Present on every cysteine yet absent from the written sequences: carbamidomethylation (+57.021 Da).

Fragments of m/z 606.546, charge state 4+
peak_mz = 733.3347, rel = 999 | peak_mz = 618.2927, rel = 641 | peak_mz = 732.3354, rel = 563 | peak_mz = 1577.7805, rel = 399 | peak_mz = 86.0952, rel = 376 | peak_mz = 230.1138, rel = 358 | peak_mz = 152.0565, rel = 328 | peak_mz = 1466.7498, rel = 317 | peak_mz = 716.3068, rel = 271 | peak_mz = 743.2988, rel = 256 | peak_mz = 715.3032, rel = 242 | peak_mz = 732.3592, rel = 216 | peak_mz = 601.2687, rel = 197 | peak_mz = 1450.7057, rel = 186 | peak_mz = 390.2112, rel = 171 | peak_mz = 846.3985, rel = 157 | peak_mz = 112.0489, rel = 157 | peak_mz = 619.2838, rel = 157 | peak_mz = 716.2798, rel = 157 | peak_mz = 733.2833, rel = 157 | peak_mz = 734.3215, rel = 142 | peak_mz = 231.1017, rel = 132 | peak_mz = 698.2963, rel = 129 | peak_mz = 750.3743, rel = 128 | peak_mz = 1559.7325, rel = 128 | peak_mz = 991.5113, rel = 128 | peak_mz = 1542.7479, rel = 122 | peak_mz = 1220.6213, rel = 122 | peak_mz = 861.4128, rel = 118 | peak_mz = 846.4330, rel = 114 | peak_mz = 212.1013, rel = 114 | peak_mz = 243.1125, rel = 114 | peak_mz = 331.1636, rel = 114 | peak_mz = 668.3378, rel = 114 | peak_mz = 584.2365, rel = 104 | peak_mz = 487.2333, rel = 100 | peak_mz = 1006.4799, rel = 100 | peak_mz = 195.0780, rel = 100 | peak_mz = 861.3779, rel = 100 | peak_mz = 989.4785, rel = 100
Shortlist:
* TQTQLQQQHLENQIN[Deamidated]NNSQR, outside chance
* TQTQLQQQHLENQINNN[Deamidated]SQR, outside chance
* TQTQLQQQHLENQINN[Deamidated]NSQR, outside chance
* TQTQLQQQHLEN[Deamidated]QINNNSQR, outside chance
From protein: Uncharacterized protein YhhA (yhhA, P0ADX7) | Protein positions: 60-79 | Organism: Escherichia coli
Annotation, assuming the first: 86.10 (L/I immonium) | 212.10 (b2-H2O) | 230.11 (b2) | 331.16 (b3) | 390.21 (y3) | 487.23 (y4-NH3) | 601.27 (y5-NH3) | 618.29 (y5) | 668.34 (b11^2) | 715.30 (y6-H2O) | 716.31 (y6-NH3) | 733.33 (y6) | 846.40 (y7) | 1559.73 (b13-H2O) | 1577.78 (b13)

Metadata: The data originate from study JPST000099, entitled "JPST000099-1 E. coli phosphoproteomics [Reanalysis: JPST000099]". Sample organism: Escherichia coli. Sample conditions: extract: phosphopeptide enrichment. Protease: trypsin. The data come from TripleTOF 5600.